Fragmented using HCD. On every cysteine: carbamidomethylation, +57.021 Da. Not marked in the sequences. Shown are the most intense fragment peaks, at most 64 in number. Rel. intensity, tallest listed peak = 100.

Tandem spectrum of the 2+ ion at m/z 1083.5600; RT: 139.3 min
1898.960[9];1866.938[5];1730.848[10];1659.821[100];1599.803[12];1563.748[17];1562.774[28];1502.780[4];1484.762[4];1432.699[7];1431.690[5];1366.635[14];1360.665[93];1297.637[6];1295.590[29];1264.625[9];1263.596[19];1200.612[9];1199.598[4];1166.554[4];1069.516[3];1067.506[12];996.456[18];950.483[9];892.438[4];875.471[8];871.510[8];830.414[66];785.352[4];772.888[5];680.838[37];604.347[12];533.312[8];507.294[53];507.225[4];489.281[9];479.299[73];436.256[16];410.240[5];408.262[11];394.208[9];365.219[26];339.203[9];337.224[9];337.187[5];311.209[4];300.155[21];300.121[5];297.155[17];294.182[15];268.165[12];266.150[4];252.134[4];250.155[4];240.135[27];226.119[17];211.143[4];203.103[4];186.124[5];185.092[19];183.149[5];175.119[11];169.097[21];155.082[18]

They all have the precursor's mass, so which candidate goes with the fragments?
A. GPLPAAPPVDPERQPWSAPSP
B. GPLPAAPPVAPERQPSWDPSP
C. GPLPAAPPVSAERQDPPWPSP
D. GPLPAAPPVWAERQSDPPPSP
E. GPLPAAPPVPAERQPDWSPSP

Choice B (GPLPAAPPVAPERQPSWDPSP).

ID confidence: 0.99
Identified fragments:
155.082  b2
169.097  internal-PA
183.149  internal-PL-CO
185.092  y2-H2O
203.103  y2
211.143  internal-PL
226.119  internal-QP
240.135  internal-PAA
250.155  b3-H2O
266.150  internal-APP
268.165  b3
294.182  internal-PPV
300.121  internal-DPS
300.155  y3
337.187  internal-PAAP
337.224  a4
365.219  b4
408.262  a5
436.256  b5
479.299  a6
489.281  b6-H2O
507.294  b6
533.312  internal-PAAPPV
604.347  b7
772.888  y14-H2O++
785.352  y7
830.414  y15++
871.510  b10
892.438  y17-H2O++
1069.516  y9
1295.590  y11
1366.635  y12
1562.774  y14
1659.821  y15
1730.848  y16
1866.938  b18
1898.960  y18